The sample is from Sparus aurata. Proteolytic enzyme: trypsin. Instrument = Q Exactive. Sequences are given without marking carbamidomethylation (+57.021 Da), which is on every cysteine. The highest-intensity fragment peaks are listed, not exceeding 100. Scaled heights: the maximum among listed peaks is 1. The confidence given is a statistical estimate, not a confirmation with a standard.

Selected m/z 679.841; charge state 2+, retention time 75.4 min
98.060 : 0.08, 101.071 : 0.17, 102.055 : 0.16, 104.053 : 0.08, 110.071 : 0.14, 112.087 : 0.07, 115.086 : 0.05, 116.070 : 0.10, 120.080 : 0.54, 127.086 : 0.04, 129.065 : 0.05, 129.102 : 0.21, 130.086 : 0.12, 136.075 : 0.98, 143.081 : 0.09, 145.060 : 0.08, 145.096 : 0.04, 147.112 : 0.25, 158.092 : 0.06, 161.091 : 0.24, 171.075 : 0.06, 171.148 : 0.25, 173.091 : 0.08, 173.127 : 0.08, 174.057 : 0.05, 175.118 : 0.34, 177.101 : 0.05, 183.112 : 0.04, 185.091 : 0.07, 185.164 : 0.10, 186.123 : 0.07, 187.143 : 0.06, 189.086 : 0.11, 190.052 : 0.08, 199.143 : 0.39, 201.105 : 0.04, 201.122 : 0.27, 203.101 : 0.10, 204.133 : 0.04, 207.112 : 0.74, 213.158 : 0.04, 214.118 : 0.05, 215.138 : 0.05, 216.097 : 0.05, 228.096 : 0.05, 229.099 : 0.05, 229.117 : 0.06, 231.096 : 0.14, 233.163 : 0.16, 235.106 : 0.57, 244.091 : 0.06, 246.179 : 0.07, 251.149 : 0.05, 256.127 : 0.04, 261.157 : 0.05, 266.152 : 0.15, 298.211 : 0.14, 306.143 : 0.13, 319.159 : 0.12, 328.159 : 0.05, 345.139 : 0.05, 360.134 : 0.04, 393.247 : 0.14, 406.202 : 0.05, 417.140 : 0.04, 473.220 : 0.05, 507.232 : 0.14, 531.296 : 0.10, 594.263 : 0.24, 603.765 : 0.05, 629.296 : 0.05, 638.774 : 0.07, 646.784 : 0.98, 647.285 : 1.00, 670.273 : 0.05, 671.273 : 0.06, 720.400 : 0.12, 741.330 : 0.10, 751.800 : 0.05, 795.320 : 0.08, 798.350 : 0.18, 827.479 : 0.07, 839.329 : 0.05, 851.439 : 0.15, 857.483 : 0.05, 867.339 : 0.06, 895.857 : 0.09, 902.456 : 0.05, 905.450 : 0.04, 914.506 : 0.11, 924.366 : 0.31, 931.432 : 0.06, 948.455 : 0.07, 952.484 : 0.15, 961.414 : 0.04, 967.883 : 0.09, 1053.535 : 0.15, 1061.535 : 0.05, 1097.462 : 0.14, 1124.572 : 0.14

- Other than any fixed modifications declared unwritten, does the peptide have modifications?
  None.

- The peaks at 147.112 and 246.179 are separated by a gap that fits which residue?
  Between the peaks lies a gap of 99.067, matching valine (V), for which the residue mass is 99.068.

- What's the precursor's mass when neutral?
  1357.667 Da = 2 × (m/z − 1.00728).

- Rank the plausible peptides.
  1) AYATTMNNVFVK, very strong, 99%

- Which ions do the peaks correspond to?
  y1 = 147.112, y2 = 246.179, y3 = 393.247, y6 = 720.400, y7 = 851.439, y8 = 952.484, y9 = 1053.535, y10 = 1124.572, b2 = 235.106, b3 = 306.143, y1-H2O = 129.102, y1-NH3 = 130.086, a2 = 207.112, NNV internal = 328.159, MNN internal = 360.134, M immonium = 104.053, F immonium = 120.080, Y immonium = 136.075

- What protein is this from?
  Lipoxygenase domain-containing protein (LOC115591220, A0A671X1L3), residues 14 to 25.

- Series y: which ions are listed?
  y1, y2, y3, y6, y7, y8, y9 and y10.

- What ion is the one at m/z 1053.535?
  The signal at m/z 1053.535 corresponds to y9, namely the last 9 residues (TTMNNVFVK), charge 1+.

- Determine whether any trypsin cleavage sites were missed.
  Missed cleavages: none.